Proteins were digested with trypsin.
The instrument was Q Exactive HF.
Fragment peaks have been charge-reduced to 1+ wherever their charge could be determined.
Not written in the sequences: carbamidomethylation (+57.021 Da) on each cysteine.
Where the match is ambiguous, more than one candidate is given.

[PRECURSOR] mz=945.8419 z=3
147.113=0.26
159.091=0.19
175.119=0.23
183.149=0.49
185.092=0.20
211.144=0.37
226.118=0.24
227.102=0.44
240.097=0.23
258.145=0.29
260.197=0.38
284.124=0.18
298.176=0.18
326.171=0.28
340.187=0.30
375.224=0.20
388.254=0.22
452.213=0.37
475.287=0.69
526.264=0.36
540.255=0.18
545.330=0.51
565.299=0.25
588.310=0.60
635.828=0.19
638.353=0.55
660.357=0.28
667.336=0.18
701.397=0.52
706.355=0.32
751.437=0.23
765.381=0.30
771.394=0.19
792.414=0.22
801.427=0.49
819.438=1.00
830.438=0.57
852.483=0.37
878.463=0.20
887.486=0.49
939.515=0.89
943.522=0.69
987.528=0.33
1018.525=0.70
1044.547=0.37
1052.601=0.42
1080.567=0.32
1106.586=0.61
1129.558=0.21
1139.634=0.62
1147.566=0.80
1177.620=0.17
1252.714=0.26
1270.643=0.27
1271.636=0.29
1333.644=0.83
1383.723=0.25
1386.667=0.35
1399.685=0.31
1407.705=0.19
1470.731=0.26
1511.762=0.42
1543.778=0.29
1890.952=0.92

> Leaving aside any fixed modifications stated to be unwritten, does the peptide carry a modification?
No, none.

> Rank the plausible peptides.
1. LHTGPEALPAGPELEALSLSTLYSLQK (very strong, 99%)

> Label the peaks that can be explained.
b8 at 819.438, y8 at 939.515, y4 at 475.287, y10 at 1139.634, y5 at 638.353, y16-H2O++ at 887.486, b8-H2O at 801.427, y9 at 1052.601, b11 at 1044.547, y7 at 852.483, int. PAGPE at 452.213, b10 at 987.528, b7 at 706.355, int. PEL at 340.187, b13 isotope at 1271.636, y2-NH3 at 258.145, b13 at 1270.643, y11 at 1252.714, y1 at 147.113, b14 at 1383.723, int. PAGPEL at 565.299, int. PAG at 226.118, y6 at 751.437, y3 at 388.254, b16++ at 792.414, b13++ at 635.828, int. GPE at 284.124

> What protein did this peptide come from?
RING finger protein unkempt homolog isoform X5 (Unk, A0A8C2QPR4), residues 720 to 746.

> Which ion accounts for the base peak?
At m/z 819.438: b8, corresponding to the first 8 residues (LHTGPEAL), charge 1+.

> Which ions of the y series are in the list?
y1, y3, y4, y5, y6, y7, y8, y9, y10 and y11.